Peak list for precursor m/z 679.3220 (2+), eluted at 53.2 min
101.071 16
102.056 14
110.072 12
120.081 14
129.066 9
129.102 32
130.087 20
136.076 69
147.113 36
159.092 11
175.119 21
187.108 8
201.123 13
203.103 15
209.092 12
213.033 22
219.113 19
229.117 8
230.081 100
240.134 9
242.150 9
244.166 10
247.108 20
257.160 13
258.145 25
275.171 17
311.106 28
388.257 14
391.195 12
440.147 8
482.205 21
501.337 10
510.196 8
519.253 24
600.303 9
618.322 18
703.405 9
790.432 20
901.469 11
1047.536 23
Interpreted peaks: 147.113 y1+ +K | 275.171 y2+ +Q | 388.257 y3+ +L | 501.337 y4+ +L | 703.405 y6+ +SD | 790.432 y7+ +S | 1047.536 y9+ +EQ | 311.106 b2+ +YM(+15.99) | 440.147 b3+ +E | 129.102 y1-H2O+ | 130.087 y1-NH3+ | 257.160 y2-H2O+ | 258.145 y2-NH3+ | 901.469 y8-NH3+ | 247.108 b2-CH4SO+ | 101.071 Q immonium | 102.056 E immonium | 136.076 Y immonium
First choice: YM(+15.99)EQSSDLLQK (very high)
Modifications: oxidation on M2; Chemical formula: C57H92N14O22S; Calculated monoisotopic mass: 1356.6231 Da; Precursor mass error: +4.6 ppm; Explained intensity: 50%; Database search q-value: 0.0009; Organism: Caenorhabditis elegans; Neutral mass: 1356.629 Da; Residues the ladder does not order: Y1-M2, S6-D7

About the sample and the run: The study's record names Caenorhabditis elegans and Homo sapiens. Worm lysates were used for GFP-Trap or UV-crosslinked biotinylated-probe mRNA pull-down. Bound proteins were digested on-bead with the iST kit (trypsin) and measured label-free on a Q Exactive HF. Enzyme: trypsin. Spectra from Q Exactive HF, fragmentation method HCD.